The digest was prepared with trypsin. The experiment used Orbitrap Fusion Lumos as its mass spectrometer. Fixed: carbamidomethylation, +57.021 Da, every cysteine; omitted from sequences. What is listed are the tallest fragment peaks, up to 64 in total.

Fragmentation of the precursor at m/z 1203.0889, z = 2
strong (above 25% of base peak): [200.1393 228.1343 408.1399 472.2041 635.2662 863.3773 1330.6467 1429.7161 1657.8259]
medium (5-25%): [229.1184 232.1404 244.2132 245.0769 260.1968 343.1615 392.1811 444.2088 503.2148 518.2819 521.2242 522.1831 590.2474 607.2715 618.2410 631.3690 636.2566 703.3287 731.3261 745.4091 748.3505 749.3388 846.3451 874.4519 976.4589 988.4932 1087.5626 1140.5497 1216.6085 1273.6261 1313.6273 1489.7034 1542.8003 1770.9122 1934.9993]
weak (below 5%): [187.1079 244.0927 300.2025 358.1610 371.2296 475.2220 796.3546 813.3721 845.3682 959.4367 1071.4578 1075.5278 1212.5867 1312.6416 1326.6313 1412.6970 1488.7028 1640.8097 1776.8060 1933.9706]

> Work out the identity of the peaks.
260.1968 is y2 +LK | 518.2819 is y4 +EE | 631.3690 is y5 +L | 745.4091 is y6 +N | 874.4519 is y7 +E | 988.4932 is y8 +N | 1087.5626 is y9 +V | 1216.6085 is y10 +E | 1273.6261 is y11 +G | 1330.6467 is y12 +G | 1429.7161 is y13 +V | 1542.8003 is y14 +I | 1657.8259 is y15 +D | 1770.9122 is y16 +I | 1933.9706 is y17 +Y | 228.1343 is b2 +NI | 343.1615 is b3 +D | 472.2041 is b4 +E | 635.2662 is b5 +Y | 748.3505 is b6 +I | 863.3773 is b7 +D | 976.4589 is b8 +I | 1075.5278 is b9 +V | 371.2296 is y3-H2O | 1312.6416 is y12-H2O | 1313.6273 is y12-NH3 | 1412.6970 is y13-NH3 | 1640.8097 is y15-NH3 | 618.2410 is b5-NH3 | 731.3261 is b6-NH3 | 845.3682 is b7-H2O | 846.3451 is b7-NH3 | 959.4367 is b8-NH3 | 200.1393 is a2 | 444.2088 is a4 | 607.2715 is a5 | 229.1184 is ID internal | 244.0927 is NE internal | 245.0769 is DE internal | 358.1610 is IDE internal | 392.1811 is YID internal | 408.1399 is DEY internal | 521.2242 is IDEY internal

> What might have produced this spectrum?
1) NIDEYIDIVGGEVNENLEELK: 0.99

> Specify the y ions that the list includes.
y2, y4, y5, y6, y7, y8, y9, y10, y11, y12, y13, y14, y15, y16 and y17.